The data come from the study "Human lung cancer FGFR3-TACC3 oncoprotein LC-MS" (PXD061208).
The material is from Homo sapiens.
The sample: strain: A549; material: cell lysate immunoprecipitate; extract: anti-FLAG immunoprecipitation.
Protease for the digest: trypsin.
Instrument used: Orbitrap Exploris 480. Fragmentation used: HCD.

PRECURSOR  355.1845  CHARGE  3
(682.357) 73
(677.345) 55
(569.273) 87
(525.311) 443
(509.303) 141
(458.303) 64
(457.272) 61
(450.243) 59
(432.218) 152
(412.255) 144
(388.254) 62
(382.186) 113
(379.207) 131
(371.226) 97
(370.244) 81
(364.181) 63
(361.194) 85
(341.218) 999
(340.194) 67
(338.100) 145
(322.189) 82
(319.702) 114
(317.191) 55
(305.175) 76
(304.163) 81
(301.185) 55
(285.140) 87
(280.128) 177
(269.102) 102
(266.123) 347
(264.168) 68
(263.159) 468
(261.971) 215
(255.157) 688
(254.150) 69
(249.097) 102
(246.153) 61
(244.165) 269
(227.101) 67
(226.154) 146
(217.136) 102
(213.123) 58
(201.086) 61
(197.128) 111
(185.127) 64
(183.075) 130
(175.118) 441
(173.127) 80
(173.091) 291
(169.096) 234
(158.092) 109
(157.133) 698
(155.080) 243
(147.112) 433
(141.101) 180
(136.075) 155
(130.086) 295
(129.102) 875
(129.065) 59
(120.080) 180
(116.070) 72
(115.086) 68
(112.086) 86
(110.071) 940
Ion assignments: 175.12 y1 +R; 304.16 y2 +E; 432.22 y3 +Q; 569.27 y4 +H; 285.14 y4++; 682.36 y5 +I; 269.10 b2 +HM; 382.19 b3 +I; 158.09 y1-NH3; 364.18 b3-H2O; 110.07 imm. H; 112.09 imm. R-NH3
Ranked matches:
1) HMIIHQER (confidence 99%)
Molecular formula: C45H74N16O12S; Calculated mass: 1062.5393 Da; Bond coverage: 6 of 7; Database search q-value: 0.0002; Protein: Zinc finger protein 644 (ZNF644, Q9H582); Taxon: Homo sapiens; Order not shown by the fragments: H1-M2